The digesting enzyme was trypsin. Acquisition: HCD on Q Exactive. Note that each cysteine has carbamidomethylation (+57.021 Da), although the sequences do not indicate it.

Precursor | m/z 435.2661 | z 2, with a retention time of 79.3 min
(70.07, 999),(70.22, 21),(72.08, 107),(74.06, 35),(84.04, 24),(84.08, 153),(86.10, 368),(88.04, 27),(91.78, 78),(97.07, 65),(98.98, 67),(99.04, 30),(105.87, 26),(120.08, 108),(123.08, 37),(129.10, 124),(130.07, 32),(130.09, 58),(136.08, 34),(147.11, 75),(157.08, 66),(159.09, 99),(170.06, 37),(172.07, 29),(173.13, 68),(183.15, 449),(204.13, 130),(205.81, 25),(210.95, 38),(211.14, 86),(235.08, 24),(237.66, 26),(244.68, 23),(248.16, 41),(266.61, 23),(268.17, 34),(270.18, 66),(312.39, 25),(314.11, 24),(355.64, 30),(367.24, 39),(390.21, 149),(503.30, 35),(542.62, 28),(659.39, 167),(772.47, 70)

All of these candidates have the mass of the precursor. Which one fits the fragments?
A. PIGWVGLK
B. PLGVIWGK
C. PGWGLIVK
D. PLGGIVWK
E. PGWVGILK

PLGVIWGK, labeled B.

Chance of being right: 99%
Assigned peaks:
ion	m/z
imm P	70.07
imm V	72.08
imm K-NH3	84.08
imm L/I	86.10
y1-H2O+	129.10
y1-NH3+	130.09
y1+	147.11
imm W	159.09
a2+	183.15
y2+	204.13
b2+	211.14
b3+	268.17
internal-LGV	270.18
b4+	367.24
y3+	390.21
y4+	503.30
y6+	659.39
y7+	772.47